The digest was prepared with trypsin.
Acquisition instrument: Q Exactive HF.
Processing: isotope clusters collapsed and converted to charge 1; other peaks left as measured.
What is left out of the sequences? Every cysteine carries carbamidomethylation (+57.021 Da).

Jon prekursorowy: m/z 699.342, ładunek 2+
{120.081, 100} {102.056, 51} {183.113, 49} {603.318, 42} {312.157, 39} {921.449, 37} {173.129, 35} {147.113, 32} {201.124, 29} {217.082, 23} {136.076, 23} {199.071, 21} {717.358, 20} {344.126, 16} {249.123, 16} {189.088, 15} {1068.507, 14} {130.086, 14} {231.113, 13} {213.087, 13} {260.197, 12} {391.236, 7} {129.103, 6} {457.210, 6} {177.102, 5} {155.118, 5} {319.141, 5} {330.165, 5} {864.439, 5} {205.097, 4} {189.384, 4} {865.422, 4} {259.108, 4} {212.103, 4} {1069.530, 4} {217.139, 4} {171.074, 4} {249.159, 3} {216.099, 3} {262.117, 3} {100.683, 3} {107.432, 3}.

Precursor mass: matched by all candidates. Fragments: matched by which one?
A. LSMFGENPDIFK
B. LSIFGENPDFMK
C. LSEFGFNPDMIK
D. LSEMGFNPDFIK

Answer: C
How many b and y ions match? 2 for A, 2 for B, 10 for C and 5 for D.

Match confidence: near certain
Fragment matches:
m/z 102.06: imm(E)
m/z 120.08: imm(F)
m/z 129.10: y1-18
m/z 130.09: y1-17
m/z 147.11: y1
m/z 173.13: a2
m/z 177.10: int FG-28
m/z 183.11: b2-18
m/z 189.09: int SE-28
m/z 199.07: int SE-18
m/z 201.12: b2
m/z 205.10: int FG
m/z 212.10: int NP
m/z 213.09: int PD
m/z 217.08: int SE
m/z 260.20: y2
m/z 262.12: int FN
m/z 312.16: b3-18
m/z 319.14: int GFN
m/z 330.17: b3
m/z 344.13: int PDM
m/z 391.24: y3
m/z 457.21: int PDMI
m/z 603.32: y5
m/z 717.36: y6
m/z 864.44: y7
m/z 921.45: y8
m/z 1068.51: y9